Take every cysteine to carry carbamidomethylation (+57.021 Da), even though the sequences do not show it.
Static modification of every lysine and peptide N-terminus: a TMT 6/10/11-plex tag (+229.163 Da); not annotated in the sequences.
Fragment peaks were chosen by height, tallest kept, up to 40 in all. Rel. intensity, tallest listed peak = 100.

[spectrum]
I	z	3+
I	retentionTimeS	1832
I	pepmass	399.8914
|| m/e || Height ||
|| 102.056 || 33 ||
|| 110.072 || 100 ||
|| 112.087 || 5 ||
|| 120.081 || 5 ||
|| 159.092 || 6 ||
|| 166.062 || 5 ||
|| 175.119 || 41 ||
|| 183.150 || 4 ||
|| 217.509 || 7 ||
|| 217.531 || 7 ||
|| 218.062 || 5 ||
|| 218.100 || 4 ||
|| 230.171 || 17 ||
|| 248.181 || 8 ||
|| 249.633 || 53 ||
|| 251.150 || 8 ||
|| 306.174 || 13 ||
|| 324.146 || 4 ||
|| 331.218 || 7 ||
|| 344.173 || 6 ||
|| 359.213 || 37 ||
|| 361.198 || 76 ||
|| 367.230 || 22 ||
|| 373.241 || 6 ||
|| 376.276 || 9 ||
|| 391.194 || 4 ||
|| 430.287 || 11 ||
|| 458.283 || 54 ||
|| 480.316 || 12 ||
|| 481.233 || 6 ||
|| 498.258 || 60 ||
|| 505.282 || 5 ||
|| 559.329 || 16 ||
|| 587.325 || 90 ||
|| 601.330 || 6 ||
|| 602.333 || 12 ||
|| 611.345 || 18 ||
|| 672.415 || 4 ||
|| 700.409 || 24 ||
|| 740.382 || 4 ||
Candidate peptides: {"EVELHWR": "99%"}
Modified residues: only the fixed ones
Chemical formula: C52[13C]4H85N14[15N]O14
Precursor mass error: +1.6 ppm
Share of listed intensity explained: 85%
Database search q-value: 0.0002
Organism: Rattus norvegicus
Precursor neutral mass: 1196.652 Da
Residues whose order the peaks leave open: none
Peak assignments: 175.119: y1 +R, 361.198: y2 +W, 498.258: y3 +H, 249.633: y3++, 611.345: y4 +L, 306.174: y4++, 740.382: y5 +E, 359.213: b1 +E, 458.283: b2 +V, 587.325: b3 +E, 700.409: b4 +L, 344.173: y2-NH3, 481.233: y3-NH3, 331.218: a1, 430.287: a2, 559.329: a3, 672.415: a4, 251.150: int LH, 324.146: int HW, 102.056: Imm-E, 110.072: Imm-H, 112.087: Imm-R-NH3, 159.092: Imm-W, 230.171: cleaved tag

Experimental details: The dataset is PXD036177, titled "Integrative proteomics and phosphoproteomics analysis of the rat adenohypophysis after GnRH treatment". Sample from Rattus norvegicus. Enzymatic digestion was performed using trypsin. Instrument and fragmentation method: Q Exactive HF, HCD.